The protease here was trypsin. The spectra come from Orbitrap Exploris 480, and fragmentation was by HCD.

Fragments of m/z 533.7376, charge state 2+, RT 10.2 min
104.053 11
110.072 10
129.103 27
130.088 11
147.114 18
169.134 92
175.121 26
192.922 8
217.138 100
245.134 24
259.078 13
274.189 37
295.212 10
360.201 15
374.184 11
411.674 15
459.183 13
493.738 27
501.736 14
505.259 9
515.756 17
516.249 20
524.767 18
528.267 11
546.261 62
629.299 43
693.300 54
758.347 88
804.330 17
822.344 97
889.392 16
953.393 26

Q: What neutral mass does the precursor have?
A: Take the m/z, subtract 1.00728, multiply what remains by 2, and you get 1065.461 Da.

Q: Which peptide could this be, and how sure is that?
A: LMEM(+15.99)GEGQR (near certain, 99%)

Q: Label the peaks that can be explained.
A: 104.053 M immonium; 175.121 y1; 217.138 a2; 245.134 b2; 360.201 y3; 374.184 b3; 411.674 y7++; 501.736 precursor-CH4SO++; 546.261 y5; 629.299 y6-CH4SO; 693.300 y6; 758.347 y7-CH4SO; 804.330 y7-H2O; 822.344 y7; 889.392 y8-CH4SO; 953.393 y8

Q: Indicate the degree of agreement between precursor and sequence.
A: The deviation from the calculated m/z of 533.7364 is +2.2 ppm.